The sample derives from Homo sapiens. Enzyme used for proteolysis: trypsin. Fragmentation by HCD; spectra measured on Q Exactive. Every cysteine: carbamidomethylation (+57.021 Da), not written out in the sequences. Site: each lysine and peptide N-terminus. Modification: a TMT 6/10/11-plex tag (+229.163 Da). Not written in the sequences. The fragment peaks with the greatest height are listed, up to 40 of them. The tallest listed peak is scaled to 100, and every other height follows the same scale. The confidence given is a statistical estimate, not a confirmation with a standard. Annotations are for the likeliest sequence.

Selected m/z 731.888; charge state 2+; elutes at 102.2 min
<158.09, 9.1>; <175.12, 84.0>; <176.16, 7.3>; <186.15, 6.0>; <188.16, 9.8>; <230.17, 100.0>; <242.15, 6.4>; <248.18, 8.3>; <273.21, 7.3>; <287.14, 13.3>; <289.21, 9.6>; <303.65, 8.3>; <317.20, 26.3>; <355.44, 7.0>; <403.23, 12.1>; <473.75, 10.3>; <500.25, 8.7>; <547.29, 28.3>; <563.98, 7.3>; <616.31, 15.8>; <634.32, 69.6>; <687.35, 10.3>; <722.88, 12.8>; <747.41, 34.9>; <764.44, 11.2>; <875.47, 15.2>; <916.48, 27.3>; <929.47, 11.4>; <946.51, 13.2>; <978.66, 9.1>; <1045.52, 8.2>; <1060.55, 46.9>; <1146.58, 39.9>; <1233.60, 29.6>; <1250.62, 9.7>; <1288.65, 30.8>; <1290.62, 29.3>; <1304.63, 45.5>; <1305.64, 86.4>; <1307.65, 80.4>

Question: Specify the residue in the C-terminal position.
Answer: Residue: arginine (R).

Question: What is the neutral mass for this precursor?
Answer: With 1.00728 as the proton mass, (m/z − 1.00728) × 2 = 1461.761 Da.

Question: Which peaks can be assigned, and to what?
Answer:
230.17 → intact tag
175.12 → y1
634.32 → b4
1060.55 → b8
1146.58 → y10
747.41 → b5
1288.65 → b10
547.29 → b3
916.48 → y8
317.20 → b1
616.31 → b4-H2O
875.47 → b6
287.14 → y2-NH3
946.51 → b7
722.88 → precursor-H2O++
403.23 → y3
929.47 → b7-NH3
289.21 → a1
158.09 → y1-NH3
500.25 → y4-NH3
1045.52 → y9
242.15 → internal LQ

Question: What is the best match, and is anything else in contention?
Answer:
- STESLQANVQ[Deamidated]R 0.99

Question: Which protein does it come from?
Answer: Large ribosomal subunit protein eL13 (RPL13, P26373), residues 106 to 116.

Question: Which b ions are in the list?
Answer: b1, b3, b4, b5, b6, b7, b8 and b10.

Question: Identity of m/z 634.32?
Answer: What appears at m/z 634.32 is b4, namely the first 4 residues (STES), charge 1+.

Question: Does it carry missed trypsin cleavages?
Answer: None present.